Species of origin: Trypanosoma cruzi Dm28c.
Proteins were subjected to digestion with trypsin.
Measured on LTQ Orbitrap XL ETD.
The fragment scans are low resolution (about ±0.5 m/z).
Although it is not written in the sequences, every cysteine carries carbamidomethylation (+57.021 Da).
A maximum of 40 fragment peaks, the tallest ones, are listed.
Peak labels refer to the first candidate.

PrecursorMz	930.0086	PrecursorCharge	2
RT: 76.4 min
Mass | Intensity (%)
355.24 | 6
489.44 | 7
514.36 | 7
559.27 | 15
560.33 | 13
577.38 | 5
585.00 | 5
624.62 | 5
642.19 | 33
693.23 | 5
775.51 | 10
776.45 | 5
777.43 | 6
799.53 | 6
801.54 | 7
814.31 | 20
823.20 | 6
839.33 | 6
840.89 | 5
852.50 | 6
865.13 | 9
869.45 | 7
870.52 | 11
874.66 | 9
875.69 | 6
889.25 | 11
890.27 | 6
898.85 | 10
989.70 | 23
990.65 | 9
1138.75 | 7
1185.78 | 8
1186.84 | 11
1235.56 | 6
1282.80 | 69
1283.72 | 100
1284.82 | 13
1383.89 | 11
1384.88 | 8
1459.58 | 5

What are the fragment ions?
1282.80 y11; 642.19 y11++; 989.70 y8; 559.27 b5-H2O; 870.52 b8; 1383.89 y12; 775.51 y6; 990.65 y8 isotope; 874.66 y7; 1185.78 y10; 1384.88 y12 isotope; 514.36 y4; 852.50 b8-H2O; 875.69 y7 isotope; 823.20 y14++; 776.45 y6 isotope; 577.38 b5

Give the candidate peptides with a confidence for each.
{"LTNM[Oxidation]TPPVDVFNLLLR": "99%"}

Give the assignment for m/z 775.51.
m/z 775.51 represents y6, namely the last 6 residues (FNLLLR), charge 1+.

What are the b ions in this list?
b5 and b8.

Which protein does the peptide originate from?
Retrotransposon hot spot (RHS) protein (TCDM_11283, V5B5A2), residues 751 to 766 (other genes whose proteins hold it: 1).

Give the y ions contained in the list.
y4, y6, y7, y8, y10, y11, y12 and y14.